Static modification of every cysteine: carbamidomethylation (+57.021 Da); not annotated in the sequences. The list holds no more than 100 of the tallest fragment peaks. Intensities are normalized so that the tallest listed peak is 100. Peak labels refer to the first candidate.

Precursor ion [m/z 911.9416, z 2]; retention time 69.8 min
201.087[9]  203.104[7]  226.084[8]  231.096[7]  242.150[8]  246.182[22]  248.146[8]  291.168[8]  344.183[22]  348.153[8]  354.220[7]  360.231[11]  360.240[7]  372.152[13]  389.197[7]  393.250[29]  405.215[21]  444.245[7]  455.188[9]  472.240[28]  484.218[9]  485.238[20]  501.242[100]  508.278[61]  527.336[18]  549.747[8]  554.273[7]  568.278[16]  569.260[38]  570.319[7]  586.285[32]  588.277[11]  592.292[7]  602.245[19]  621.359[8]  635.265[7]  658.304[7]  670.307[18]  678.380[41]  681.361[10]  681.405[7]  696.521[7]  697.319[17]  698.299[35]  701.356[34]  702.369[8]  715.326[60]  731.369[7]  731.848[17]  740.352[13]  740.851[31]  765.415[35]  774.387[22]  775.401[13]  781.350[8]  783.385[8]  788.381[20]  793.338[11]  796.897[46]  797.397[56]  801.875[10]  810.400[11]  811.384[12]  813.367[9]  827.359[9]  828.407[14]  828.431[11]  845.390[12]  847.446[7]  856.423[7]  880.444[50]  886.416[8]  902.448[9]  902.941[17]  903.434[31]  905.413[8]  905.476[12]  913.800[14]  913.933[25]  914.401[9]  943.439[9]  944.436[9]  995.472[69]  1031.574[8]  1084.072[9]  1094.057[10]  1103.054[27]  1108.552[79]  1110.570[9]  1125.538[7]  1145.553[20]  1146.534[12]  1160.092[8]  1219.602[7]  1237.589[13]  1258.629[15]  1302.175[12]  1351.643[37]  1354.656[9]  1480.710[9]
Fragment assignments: y2 at 246.182 | y3 at 393.250 | y4 at 508.278 | y5 at 621.359 | y6 at 678.380 | y7 at 765.415 | y8 at 880.444 | y9 at 995.472 | y10 at 1108.552 | y11 at 1237.589 | y12 at 1351.643 | y13(2+) at 740.352 | y14(2+) at 796.897 | b2 at 231.096 | b3 at 344.183 | b4 at 472.240 | b5 at 586.285 | b6 at 715.326 | b7 at 828.407 | b8 at 943.439 | y11-H2O at 1219.602 | y13-NH3(2+) at 731.848 | y14-NH3(2+) at 788.381 | b5-H2O at 568.278 | b5-NH3 at 569.260 | b6-H2O at 697.319 | b6-NH3 at 698.299 | b7-H2O at 810.400 | b7-NH3 at 811.384 | a2 at 203.104 | a4 at 444.245 | precursor-H2O(2+) at 902.941 | precursor-NH3(2+) at 903.434 | int LQ at 242.150 | int QNE at 372.152 | int ELQN at 485.238 | y14(2+) 13C at 797.397 | b8 13C at 944.436
Hits: {"TELQNELDDSGIDFVK": 0.99}
Elemental formula: C78H123N19O31; Theoretical neutral mass: 1821.8632 Da; Intensity explained: 56%; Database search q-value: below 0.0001; Observed mass: 1821.869 Da; Residues whose order the peaks leave open: T1-E2, V15-K16

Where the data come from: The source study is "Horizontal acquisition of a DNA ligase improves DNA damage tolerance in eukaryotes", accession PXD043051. The sample was sourced from Adineta vaga. The sample: material: whole animal soluble protein extract. The protease used was trypsin. Tandem mass spectra were obtained on timsTOF Pro.